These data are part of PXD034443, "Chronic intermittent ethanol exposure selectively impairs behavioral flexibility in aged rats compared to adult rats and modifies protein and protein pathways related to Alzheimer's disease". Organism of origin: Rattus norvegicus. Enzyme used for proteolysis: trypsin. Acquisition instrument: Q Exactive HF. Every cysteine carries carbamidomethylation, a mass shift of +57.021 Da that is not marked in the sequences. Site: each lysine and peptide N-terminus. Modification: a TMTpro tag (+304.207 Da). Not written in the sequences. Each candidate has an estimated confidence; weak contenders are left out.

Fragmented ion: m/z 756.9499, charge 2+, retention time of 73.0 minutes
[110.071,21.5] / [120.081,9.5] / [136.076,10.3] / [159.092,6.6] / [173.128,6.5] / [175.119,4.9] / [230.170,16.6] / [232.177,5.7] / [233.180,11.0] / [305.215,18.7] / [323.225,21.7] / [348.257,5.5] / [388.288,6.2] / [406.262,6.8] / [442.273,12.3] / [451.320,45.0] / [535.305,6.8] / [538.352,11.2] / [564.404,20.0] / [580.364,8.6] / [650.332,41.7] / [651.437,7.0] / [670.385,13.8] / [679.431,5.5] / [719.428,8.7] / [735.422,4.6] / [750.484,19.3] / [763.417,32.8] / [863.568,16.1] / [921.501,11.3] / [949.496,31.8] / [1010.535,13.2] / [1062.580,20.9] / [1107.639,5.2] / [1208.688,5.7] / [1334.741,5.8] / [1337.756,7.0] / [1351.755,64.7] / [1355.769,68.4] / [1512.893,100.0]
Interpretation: TEDLWLK
P(correct): 99%
Calculated mass: 1511.8845 Da; Backbone bonds with an ion: 6 of 6; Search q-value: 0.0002
Annotated peaks: 451.320 (y1); 564.404 (y2); 750.484 (y3); 863.568 (y4); 1107.639 (y6); 406.262 (b1); 535.305 (b2); 650.332 (b3); 763.417 (b4); 949.496 (b5); 1062.580 (b6); 735.422 (a4); 921.501 (a5); 1512.893 (precursor); 159.092 (immonium W); 305.215 (cleaved tag)